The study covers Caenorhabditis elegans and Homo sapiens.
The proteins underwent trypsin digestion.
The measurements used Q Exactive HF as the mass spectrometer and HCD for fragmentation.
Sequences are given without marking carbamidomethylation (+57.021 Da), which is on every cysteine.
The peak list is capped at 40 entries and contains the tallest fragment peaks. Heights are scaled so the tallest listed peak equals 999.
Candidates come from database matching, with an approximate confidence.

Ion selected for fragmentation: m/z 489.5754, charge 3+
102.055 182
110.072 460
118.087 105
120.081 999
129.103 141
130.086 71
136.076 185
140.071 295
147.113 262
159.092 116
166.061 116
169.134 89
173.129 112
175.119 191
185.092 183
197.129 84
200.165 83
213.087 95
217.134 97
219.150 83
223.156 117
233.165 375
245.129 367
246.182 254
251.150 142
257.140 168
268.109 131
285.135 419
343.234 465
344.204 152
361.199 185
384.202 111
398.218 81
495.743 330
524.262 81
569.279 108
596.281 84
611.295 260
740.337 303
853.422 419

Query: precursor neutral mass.
1465.704 Da, i.e. (m/z − 1.00728) × 3.

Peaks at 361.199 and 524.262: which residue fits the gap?
Gap: 163.063 | Match: tyrosine (Y) | Residue mass: 163.063

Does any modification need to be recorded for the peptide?
No, none.

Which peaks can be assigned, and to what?
y1 at 175.119, y2 at 361.199, y3 at 524.262, y4 at 611.295, y5 at 740.337, y6 at 853.422, y7 2+ at 495.743, y8 2+ at 569.279, b2-H2O at 213.087, b5-H2O at 596.281, a1 at 102.055, int. HL-CO at 223.156, int. HL at 251.150, int. FH-CO at 257.140, int. FH at 285.135, int. VFH at 384.202, int. FHL at 398.218, Imm-H at 110.072, Imm-F at 120.081, Imm-Y at 136.076, Imm-W at 159.092

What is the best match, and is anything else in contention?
{"ETVFHLESYWR": "confident, 99%"}

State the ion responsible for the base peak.
The peak at m/z 120.081 is the ion Imm-F, which here means the immonium ion of phenylalanine.